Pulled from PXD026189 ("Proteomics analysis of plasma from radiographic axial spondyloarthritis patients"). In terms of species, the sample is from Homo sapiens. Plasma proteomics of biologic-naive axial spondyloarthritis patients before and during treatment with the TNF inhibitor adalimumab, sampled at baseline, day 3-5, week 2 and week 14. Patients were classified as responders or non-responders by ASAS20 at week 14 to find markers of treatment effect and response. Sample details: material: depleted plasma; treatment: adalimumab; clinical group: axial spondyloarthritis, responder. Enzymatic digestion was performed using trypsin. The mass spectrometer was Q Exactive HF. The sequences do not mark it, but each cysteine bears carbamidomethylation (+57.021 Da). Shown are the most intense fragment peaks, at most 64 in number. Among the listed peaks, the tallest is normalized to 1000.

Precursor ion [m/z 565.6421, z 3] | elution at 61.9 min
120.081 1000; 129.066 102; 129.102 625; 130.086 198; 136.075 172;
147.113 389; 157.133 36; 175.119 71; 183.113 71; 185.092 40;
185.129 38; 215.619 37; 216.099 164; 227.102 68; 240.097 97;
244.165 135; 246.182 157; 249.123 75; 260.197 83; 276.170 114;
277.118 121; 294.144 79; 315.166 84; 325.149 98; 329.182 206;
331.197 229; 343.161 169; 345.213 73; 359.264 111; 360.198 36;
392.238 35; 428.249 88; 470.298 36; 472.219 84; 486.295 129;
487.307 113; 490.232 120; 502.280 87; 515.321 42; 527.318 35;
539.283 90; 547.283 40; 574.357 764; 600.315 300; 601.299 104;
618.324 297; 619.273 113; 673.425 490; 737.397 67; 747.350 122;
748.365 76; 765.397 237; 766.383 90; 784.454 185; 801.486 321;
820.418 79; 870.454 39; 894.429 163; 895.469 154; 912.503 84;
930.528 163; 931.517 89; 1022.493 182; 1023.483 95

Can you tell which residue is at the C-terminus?
Lysine (K)

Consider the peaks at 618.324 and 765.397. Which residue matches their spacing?
The distance between the peaks is 147.073, which fits the residue mass of phenylalanine (F), 147.068.

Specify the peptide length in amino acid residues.
Length: 15 residues.

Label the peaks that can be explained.
120.081	Imm-F
129.102	y1-H2O+
130.086	y1-NH3+
147.113	y1+
185.092	int PS
216.099	int SQ
244.165	y4++
246.182	y2+
249.123	int TF
276.170	b2+
277.118	int FE
315.166	int QVS
329.182	int SQL
343.161	int PSGT
359.264	y3+
392.238	y7-H2O++
428.249	int VSQL
470.298	y4-NH3+
490.232	int PSGTF
574.357	y5+
600.315	b6-H2O+
601.299	b6-NH3+
618.324	b6+
619.273	int PSGTFE
673.425	y6+
737.397	a7+
748.365	b7-NH3+
765.397	b7+
766.383	b14-NH3++
784.454	y7-NH3+
801.486	y7+
894.429	b8+
912.503	y8-H2O+
930.528	y8+
1022.493	b9+

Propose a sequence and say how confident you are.
1) KFPSGTFEQVSQLVK 99%

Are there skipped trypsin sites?
Total missed: 1 (after K1).

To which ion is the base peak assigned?
Ion Imm-F is the peak at m/z 120.081: the immonium ion of phenylalanine.

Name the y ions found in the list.
y1, y2, y3, y4, y5, y6, y7 and y8.

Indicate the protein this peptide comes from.
Vitamin D-binding protein (GC, P02774), residues 51 to 65.